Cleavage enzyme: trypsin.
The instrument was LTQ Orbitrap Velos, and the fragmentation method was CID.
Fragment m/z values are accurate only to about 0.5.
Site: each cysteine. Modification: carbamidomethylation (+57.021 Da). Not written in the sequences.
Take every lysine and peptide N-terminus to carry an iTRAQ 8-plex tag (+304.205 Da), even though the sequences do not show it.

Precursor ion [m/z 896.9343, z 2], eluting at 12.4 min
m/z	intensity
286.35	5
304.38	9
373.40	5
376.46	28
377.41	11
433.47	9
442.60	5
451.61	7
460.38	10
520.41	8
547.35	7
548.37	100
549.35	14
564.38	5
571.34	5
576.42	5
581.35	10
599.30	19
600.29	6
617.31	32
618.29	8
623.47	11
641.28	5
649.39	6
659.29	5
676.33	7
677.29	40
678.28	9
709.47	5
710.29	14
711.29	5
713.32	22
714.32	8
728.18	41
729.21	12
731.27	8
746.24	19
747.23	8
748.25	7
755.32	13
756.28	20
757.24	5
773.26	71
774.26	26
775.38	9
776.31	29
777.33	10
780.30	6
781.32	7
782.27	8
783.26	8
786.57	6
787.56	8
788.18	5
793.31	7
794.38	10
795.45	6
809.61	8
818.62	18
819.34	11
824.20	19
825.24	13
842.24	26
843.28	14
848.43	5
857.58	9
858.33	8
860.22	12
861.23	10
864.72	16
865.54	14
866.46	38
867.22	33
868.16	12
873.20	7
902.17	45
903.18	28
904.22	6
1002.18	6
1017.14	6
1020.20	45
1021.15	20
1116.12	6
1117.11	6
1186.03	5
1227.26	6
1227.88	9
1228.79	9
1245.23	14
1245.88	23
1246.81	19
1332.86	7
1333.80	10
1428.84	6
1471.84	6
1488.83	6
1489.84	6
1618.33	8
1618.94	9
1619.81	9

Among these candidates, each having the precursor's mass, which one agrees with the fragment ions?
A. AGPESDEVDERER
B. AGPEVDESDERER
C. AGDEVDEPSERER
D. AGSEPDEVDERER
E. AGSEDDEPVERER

C, that is, AGDEVDEPSERER.

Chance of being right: 0.99
Marked peaks: 460.38 is y3, 676.33 is y5, 773.26 is y6, 902.17 is y7, 451.61 is y7^2+, 623.47 is y10^2+, 709.47 is y12^2+, 548.37 is b3, 677.29 is b4, 776.31 is b5, 1020.20 is b7, 1489.84 is b11, 571.34 is y4-18, 755.32 is y6-18, 756.28 is y6-17, 520.41 is a3, 649.39 is a4, 549.35 is b3 M+1, 678.28 is b4 M+1, 757.24 is y6-17 M+1, 774.26 is y6 M+1, 777.33 is b5 M+1, 903.18 is y7 M+1, 1021.15 is b7 M+1